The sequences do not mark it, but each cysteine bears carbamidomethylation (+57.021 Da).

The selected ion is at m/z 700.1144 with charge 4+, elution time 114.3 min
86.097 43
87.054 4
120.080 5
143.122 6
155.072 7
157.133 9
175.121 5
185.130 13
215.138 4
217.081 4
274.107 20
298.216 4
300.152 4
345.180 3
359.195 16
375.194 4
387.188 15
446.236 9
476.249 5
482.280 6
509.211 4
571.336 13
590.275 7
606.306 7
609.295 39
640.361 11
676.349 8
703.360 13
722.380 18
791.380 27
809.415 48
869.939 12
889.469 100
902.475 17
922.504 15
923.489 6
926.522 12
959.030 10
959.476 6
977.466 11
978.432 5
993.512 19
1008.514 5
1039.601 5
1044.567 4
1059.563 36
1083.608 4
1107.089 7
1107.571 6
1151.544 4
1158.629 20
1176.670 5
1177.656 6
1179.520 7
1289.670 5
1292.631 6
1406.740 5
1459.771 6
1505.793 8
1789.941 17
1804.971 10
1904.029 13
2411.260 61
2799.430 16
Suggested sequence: TDGLPTYFLANVVDDHLMGITHVLR
Reliability: high, 90%
Lower-ranked matches: none in contention
Elemental formula: C126H197N33O37S
Monoisotopic mass: 2796.4269 Da
Bond coverage: 11 of 24
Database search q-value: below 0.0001
From protein: Glutamate--tRNA ligase (gltX, Q3KF35)
Species: Pseudomonas fluorescens
Measured neutral mass: 2796.428 Da
Residues the ladder does not order: T1-D2, P5-T6, Y7-L9, A10-V12, M18-L24
Fragment matches: {"2411.260": "y(21)", "86.097": "imm. L/I", "274.107": "b(3)", "1789.941": "y(16)", "359.195": "a(4)", "387.188": "b(4)", "926.522": "y(8)", "1505.793": "y(13)", "1107.089": "y(19)²⁺", "1292.631": "b(12)", "1039.601": "y(9)", "1008.514": "b(9)", "175.121": "y(1)", "1176.670": "y(10)", "120.080": "imm. F", "1406.740": "y(12)", "217.081": "b(2)"}
Likely interfering peptide: QYAPMSIADMALSLYAAER, charge 3, m/z 701.01; its peaks: y(4) 446.236, b(7) 791.380, y(7) 809.415, y(8) 922.504, b(11) 1179.520

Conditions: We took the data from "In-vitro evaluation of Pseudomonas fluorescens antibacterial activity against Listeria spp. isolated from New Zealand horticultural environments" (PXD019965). The sample is from Pseudomonas fluorescens. Pseudomonas fluorescens isolates from an apple packhouse that inhibit Listeria on solid media were profiled by whole-cell lysate proteomics to compare secretion system proteins, especially the type VI secretion system, among strains. Four strains were analysed. Sample conditions: material: cells; medium: BHI broth; time: 24 h growth; extract: whole-cell lysate, tryptic digest. The peptides result from digestion with trypsin. MS/MS acquired on TripleTOF 6600.